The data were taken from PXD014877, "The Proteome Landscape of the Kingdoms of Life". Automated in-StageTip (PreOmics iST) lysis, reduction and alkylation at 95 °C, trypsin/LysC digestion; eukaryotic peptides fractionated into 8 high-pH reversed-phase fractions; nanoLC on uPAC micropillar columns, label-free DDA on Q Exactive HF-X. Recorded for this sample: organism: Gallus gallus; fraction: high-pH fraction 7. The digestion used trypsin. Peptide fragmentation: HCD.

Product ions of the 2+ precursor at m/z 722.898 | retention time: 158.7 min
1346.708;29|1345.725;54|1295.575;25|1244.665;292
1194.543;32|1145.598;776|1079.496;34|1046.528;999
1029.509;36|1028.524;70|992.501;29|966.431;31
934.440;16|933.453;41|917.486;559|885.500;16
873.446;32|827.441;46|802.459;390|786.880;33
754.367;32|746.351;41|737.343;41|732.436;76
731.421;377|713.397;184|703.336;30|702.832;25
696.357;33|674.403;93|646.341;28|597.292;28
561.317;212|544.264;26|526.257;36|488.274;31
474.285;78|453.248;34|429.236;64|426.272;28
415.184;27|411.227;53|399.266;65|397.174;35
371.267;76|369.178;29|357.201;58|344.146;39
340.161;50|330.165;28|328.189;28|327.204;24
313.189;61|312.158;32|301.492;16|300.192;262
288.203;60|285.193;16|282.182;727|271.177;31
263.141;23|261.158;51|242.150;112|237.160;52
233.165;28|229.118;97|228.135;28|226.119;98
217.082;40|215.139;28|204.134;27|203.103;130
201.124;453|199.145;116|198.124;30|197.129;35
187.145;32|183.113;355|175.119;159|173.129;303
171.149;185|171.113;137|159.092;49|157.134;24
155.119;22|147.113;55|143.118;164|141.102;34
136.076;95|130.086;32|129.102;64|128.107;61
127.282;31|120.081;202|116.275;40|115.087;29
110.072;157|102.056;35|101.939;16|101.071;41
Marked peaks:
175.12  y1 +R
288.20  y2 +L
474.29  y3 +W
561.32  y4 +S
674.40  y5 +L
731.42  y6 +G
802.46  y7 +A
917.49  y8 +D
1046.53  y9 +E
1145.60  y10 +V
1244.67  y11 +V
1345.73  y12 +T
201.12  b2 +VT
300.19  b3 +V
271.18  y2-NH3
1028.52  y9-H2O
1029.51  y9-NH3
183.11  b2-H2O
282.18  b3-H2O
696.36  b7-H2O
173.13  a2
143.12  internal GL-CO
171.11  internal GL
171.15  internal VV-CO
199.15  internal VV
229.12  internal VE
242.15  internal AGL
328.19  internal VVE
344.15  internal VED
415.18  internal VEDA
429.24  internal TVVE
102.06  immonium E
159.09  immonium W
Matches:
#1 VTVVEDAGLSWLR - probable
Modifications: none
Calculated mass: 1443.7722 Da
Intensity explained: 71%
Protein: CWF19-like protein 2 (CWF19L2, A0A8V0XJ94)
Protein positions: 226-238
Taxon: Gallus gallus